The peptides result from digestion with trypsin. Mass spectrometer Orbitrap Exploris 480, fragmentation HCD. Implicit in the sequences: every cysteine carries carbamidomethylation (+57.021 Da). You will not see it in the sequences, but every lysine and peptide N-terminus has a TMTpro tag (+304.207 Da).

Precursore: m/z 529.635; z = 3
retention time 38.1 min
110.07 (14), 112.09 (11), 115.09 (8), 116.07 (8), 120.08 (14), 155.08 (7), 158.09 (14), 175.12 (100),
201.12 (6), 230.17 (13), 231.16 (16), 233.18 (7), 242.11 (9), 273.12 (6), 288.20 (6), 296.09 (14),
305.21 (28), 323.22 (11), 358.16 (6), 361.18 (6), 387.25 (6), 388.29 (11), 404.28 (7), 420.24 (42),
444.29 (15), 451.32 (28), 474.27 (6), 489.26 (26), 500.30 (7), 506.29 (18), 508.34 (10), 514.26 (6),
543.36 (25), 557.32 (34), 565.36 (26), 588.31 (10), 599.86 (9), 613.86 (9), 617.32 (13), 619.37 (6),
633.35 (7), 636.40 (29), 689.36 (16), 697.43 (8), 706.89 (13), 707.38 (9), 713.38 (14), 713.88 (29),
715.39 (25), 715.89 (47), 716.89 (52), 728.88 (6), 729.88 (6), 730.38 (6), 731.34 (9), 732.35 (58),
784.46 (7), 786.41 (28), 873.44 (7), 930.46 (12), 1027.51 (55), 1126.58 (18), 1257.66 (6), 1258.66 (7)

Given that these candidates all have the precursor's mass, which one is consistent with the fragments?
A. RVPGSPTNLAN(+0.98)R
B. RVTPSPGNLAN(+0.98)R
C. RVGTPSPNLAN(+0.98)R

A fits best.

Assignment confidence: high
Fragment ions: 112.09 is R-NH3 immonium, 158.09 is y1-NH3+, 175.12 is y1+, 231.16 is b1++, 242.11 is internal-PGS, 273.12 is y2-NH3+, 305.21 is cleaved tag, 361.18 is y3+, 474.27 is y4+, 500.30 is b7++, 514.26 is y10++, 543.36 is b2-NH3+, 557.32 is b8++, 588.31 is y5+, 613.86 is b9++, 689.36 is y6+, 697.43 is b4-NH3+, 706.89 is b11++, 784.46 is b5-NH3+, 786.41 is y7+, 873.44 is y8+, 930.46 is y9+, 1027.51 is y10+, 1126.58 is y11+